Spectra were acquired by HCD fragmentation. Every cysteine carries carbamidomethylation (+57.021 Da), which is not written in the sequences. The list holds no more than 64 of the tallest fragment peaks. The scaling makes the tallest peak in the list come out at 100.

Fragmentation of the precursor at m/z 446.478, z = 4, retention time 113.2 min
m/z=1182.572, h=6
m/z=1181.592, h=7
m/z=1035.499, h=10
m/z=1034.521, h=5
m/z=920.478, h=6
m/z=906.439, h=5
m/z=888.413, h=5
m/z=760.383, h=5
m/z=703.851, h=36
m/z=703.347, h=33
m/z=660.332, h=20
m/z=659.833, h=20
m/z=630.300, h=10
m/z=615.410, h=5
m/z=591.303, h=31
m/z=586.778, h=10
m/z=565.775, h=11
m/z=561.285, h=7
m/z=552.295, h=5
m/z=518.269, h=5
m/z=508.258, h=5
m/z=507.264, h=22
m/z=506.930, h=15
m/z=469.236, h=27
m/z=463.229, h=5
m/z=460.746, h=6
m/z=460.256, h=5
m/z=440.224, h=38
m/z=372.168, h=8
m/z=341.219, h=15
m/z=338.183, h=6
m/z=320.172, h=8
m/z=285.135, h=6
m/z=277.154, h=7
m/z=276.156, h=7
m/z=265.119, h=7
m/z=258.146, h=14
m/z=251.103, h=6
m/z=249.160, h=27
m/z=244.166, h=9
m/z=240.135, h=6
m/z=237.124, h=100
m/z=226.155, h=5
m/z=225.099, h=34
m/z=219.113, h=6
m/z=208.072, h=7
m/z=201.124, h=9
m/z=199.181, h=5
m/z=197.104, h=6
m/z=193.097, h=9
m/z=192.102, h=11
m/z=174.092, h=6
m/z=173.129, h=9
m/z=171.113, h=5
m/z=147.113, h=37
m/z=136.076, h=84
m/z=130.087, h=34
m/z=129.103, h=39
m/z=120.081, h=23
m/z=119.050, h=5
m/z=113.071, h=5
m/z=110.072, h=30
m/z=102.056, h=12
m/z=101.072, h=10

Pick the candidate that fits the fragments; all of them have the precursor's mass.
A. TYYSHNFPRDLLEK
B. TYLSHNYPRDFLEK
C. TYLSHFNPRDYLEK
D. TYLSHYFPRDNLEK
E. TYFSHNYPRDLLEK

Candidate C.

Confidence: almost certain
Matched peaks: 147.113 = y(1)+, 276.156 = y(2)+, 920.478 = y(7)+, 460.746 = y(7)++, 1034.521 = y(8)+, 1181.592 = y(9)+, 591.303 = y(9)++, 659.833 = y(10)++, 440.224 = y(10)+++, 703.347 = y(11)++, 469.236 = y(11)+++, 506.930 = y(12)+++, 561.285 = y(13)+++, 265.119 = b(2)+, 129.103 = y(1)-H2O+, 130.087 = y(1)-NH3+, 258.146 = y(2)-H2O+, 237.124 = a(2)+, 173.129 = int(LS-CO), 197.104 = int(SH-CO), 201.124 = int(LS), 225.099 = int(SH), 249.160 = int(YL-CO), 277.154 = int(YL), 285.135 = int(HF), 320.172 = int(LSH-H2O), 338.183 = int(LSH), 372.168 = int(SHF), 102.056 = imm(E), 110.072 = imm(H), 120.081 = imm(F), 136.076 = imm(Y), 507.264 = y(12)+++ iso1, 660.332 = y(10)++ iso1, 703.851 = y(11)++ iso1